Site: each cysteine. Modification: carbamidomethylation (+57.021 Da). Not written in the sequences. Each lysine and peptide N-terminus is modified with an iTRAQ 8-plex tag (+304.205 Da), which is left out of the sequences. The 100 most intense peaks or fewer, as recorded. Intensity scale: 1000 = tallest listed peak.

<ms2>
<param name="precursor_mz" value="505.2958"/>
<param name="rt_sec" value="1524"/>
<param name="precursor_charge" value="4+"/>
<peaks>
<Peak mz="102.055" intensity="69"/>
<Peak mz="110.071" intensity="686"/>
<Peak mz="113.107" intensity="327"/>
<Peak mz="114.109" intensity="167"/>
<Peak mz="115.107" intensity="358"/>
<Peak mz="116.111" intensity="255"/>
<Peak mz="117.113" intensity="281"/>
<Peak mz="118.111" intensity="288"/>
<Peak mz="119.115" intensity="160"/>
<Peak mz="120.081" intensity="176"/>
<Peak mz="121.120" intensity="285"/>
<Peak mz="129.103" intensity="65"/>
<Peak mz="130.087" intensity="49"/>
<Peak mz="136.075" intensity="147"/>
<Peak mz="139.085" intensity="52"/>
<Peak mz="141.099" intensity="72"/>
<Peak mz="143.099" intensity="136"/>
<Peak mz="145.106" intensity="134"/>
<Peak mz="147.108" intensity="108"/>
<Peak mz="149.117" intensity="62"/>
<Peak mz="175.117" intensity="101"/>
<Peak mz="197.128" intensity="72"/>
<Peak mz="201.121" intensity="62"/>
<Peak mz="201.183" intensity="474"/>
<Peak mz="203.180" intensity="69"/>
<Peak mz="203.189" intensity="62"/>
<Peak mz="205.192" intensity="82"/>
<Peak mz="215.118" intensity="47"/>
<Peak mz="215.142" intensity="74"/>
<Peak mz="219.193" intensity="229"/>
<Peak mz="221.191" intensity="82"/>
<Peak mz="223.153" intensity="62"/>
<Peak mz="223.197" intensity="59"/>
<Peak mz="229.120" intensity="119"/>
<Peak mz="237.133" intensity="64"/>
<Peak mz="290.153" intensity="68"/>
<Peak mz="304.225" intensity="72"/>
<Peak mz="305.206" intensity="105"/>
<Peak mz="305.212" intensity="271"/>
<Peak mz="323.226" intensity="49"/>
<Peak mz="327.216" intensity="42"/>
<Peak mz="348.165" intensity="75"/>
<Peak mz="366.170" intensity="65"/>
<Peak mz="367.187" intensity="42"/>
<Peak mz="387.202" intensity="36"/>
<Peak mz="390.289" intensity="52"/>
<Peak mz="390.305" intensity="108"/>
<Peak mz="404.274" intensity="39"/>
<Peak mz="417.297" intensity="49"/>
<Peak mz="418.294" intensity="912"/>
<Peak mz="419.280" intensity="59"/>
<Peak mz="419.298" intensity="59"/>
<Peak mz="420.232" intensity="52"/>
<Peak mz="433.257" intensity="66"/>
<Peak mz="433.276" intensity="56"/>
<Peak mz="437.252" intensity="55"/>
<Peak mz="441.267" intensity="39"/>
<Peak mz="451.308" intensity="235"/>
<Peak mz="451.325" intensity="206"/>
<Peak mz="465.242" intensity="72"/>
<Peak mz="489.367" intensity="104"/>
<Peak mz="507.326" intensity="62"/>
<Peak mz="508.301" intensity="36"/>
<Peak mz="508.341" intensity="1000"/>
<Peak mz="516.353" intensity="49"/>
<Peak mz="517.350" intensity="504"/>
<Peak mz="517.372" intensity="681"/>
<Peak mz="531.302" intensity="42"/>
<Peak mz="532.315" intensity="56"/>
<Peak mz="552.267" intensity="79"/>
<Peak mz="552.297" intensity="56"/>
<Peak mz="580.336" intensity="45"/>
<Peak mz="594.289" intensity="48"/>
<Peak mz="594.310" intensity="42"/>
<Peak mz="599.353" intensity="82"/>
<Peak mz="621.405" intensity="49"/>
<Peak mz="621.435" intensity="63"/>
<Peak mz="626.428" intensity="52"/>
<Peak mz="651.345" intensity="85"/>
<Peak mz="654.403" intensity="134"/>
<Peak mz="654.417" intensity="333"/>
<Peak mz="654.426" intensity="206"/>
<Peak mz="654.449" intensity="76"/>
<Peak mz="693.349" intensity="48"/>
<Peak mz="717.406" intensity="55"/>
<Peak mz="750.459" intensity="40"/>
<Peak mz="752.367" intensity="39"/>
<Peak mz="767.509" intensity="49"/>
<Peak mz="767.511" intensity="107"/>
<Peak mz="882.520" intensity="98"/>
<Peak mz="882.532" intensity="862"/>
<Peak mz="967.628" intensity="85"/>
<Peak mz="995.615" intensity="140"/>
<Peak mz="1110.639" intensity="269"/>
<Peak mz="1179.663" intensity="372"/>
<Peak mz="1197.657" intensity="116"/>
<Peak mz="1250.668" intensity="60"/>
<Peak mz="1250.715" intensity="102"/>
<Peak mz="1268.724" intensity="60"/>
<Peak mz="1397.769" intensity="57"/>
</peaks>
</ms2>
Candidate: IVHIDIDSAEIGK (almost certain, 99%)
Chemical formula: C76[13C]14H152N22[15N]2O27
Theoretical neutral mass: 2017.1669 Da
Share of listed intensity explained: 60%
Cleavages seen: 12 of 12
Observed mass: 2017.154 Da
Residues whose order the peaks leave open: none
Peak assignments: 102.055 is E immonium | 110.071 is H immonium | 113.107 is reporter ion | 114.109 is reporter ion | 115.107 is reporter ion | 116.111 is reporter ion | 117.113 is reporter ion | 118.111 is reporter ion | 119.115 is reporter ion | 121.120 is reporter ion | 229.120 is ID internal | 237.133 is VH internal | 305.212 is intact tag | 390.305 is a1 | 418.294 is b1 | 419.298 is b1 M+1 | 451.325 is y1 | 489.367 is a2 | 508.341 is y2 | 517.372 is b2 | 599.353 is b8++ | 621.435 is y3 | 626.428 is a3 | 654.426 is b3 | 750.459 is y4 | 767.509 is b4 | 882.532 is b5 | 967.628 is a6 | 995.615 is b6 | 1110.639 is b7 | 1179.663 is b8-H2O | 1197.657 is b8 | 1250.715 is b9-H2O | 1268.724 is b9 | 1397.769 is b10

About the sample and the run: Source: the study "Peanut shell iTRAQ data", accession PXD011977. The origin of the sample is Arachis hypogaea. Enzymatic digestion was performed using trypsin. The spectra were recorded on TripleTOF 5600.